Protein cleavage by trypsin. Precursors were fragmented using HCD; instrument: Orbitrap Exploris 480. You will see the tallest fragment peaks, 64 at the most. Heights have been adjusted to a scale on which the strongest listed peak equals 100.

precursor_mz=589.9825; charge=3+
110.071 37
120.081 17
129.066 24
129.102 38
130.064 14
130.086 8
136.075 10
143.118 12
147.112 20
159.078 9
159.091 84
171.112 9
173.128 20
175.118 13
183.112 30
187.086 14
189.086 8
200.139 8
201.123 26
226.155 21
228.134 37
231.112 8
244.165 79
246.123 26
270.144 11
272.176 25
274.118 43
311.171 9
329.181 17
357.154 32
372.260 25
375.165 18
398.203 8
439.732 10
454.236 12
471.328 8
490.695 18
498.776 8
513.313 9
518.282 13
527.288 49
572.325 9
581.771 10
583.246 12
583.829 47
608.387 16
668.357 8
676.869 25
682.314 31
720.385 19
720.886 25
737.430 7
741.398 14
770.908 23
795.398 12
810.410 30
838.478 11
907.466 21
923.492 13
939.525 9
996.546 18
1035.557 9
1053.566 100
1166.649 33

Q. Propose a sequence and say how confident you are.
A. GAVTSWLGGTTEHVKPK
Reliability: very strong

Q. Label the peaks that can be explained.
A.
mz,ion
110.071,imm. H
129.066,b2
129.102,y1-H2O
130.086,y1-NH3
143.118,int(AV-CO)
147.112,y1
159.078,int(GT)
159.091,imm. W
171.112,int(AV)
173.128,int(VT-CO)
183.112,int(VT-H2O)
189.086,int(TS)
200.139,a3
201.123,int(VT)
226.155,y2-H2O
228.134,b3
244.165,y2
246.123,int(SW-CO)
274.118,int(SW)
311.171,b4-H2O
329.181,b4
357.154,int(TSW-H2O)
372.260,y3
375.165,int(TSW)
398.203,b5-H2O
471.328,y4
498.776,y9(2+)
518.282,y10-H2O(2+)
527.288,y10(2+)
583.829,y11(2+)
608.387,y5
668.357,y12-NH3(2+)
676.869,y12(2+)
720.385,y13(2+)
720.886,y13(2+) iso1
737.430,y6
770.908,y14(2+)
838.478,y7
939.525,y8
996.546,y9
1035.557,y10-H2O
1053.566,y10
1166.649,y11